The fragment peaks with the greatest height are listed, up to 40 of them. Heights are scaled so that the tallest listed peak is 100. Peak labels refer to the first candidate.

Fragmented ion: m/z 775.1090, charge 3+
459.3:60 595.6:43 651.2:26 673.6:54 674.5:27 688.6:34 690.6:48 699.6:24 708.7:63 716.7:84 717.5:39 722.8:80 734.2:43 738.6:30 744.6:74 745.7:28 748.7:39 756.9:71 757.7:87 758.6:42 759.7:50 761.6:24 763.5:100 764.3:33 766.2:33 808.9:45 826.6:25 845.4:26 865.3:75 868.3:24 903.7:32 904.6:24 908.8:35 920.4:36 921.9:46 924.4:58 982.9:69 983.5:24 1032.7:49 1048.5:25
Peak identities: y17++ 865.3, y7 744.6, b20++ 982.9, y14++ or b7 708.7, y4 459.3, y6 673.6, y18++ 921.9, y16++ 808.9, b6 595.6, b15++ 734.2, b9 908.8, y7 isotope 745.7, y6 isotope 674.5, y13++ 651.2, y14-H2O++ 699.6, b8-H2O 761.6
Rank 1: SAPLLLIAEDVSGEALATLVVNK, 0.90
Mods: none; Molecular formula: C104H179N25O34; Monoisotopic mass: 2322.3046 Da; Cleavages seen: 10 of 22; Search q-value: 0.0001; Protein's organism: Selaginella moellendorffii; Neutral mass: 2322.305 Da; Residues whose order the peaks leave open: S1-L5, A8-E9, V11-A15, T18-L19, V21-K23

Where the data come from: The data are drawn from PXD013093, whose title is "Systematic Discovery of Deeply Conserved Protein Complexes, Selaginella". The sample was taken from Selaginella moellendorffii. Experimental condition: run type: fraction series; material: green tissue; extract: native protein extract, size exclusion chromatography; fraction: SEC fraction 20. Cleaved with trypsin. Mass spectrometer used: Orbitrap Fusion Lumos. The fragment scans are low resolution (about ±0.5 m/z).